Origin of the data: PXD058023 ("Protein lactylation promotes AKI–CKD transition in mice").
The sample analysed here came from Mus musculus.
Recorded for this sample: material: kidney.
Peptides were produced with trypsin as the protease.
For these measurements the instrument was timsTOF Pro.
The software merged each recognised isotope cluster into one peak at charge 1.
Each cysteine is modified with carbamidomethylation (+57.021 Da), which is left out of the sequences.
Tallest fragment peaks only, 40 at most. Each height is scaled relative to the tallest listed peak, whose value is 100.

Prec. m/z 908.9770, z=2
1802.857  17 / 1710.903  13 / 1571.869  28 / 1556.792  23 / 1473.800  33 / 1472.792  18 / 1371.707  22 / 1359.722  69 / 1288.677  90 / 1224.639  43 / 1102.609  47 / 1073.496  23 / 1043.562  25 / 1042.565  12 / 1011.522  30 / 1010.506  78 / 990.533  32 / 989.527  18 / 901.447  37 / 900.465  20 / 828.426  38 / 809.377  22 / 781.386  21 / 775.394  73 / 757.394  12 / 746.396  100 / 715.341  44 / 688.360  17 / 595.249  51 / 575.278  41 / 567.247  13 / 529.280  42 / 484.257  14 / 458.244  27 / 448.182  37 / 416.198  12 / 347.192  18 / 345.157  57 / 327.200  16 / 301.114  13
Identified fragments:
y3: 347.192
y5: 575.278
y6: 688.360
y7: 775.394
y8: 989.527
y9: 1102.609
y11: 1288.677
y12: 1359.722
y13: 1472.792
y14: 1571.869
b3: 345.157
b4: 458.244
b5: 529.280
b7: 715.341
b8: 828.426
b9: 1042.565
y7-H2O: 757.394
parent-NH3++: 900.465
NVL internal: 327.200
First choice: MNVLADALK(hib)SINNAEK
Probability correct: 0.90
Formula: C77H133N21O27S
Mass error: -0.3 ppm
Share of listed intensity explained: 51%
Bonds covered: 10 of 15
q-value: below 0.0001
Protein match: Small ribosomal subunit protein uS8 (Rps15a, P62245)
Residues: 4-19